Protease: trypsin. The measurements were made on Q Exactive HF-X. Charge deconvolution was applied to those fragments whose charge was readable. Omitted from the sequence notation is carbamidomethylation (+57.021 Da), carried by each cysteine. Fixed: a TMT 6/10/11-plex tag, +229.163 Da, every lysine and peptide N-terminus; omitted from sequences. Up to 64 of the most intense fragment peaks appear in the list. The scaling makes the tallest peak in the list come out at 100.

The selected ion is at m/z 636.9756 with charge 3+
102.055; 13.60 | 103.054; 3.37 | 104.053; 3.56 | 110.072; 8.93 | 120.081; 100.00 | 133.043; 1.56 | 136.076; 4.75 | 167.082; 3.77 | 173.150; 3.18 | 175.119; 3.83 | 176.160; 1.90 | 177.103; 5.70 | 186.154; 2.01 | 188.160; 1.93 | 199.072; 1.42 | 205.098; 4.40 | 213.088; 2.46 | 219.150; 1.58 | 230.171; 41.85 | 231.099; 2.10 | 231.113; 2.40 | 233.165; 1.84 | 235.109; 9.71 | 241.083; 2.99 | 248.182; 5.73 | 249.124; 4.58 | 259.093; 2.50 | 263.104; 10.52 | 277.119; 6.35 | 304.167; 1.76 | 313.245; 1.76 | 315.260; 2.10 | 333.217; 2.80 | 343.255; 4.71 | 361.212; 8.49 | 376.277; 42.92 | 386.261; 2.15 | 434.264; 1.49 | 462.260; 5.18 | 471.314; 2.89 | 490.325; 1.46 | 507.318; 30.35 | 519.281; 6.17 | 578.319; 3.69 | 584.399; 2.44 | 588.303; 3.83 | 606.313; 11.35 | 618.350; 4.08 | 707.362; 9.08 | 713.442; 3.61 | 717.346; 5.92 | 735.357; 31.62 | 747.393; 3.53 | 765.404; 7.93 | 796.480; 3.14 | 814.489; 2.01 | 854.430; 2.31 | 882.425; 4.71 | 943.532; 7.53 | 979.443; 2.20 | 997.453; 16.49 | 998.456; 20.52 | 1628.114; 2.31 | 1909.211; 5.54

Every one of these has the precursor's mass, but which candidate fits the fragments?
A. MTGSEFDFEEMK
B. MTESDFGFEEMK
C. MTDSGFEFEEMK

Select A (MTGSEFDFEEMK).

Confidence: very high, 99%
Explained peaks: {"102.06": "imm. E", "104.05": "imm. M", "120.08": "imm. F", "230.17": "whole tag", "231.10": "EE-CO internal", "235.11": "FD-CO internal", "241.08": "EE-H2O internal", "249.12": "EF-CO internal", "259.09": "EE internal", "263.10": "FD internal", "277.12": "EF internal", "333.22": "a1", "361.21": "b1", "376.28": "y1", "434.26": "a2", "462.26": "b2", "507.32": "y2", "519.28": "b3", "578.32": "a4", "588.30": "b4-H2O", "606.31": "b4", "618.35": "y3-H2O", "707.36": "a5", "717.35": "b5-H2O", "735.36": "b5", "747.39": "y4-H2O", "765.40": "y4", "854.43": "a6", "882.43": "b6", "979.44": "b7-H2O", "997.45": "b7", "998.46": "b7 isotope"}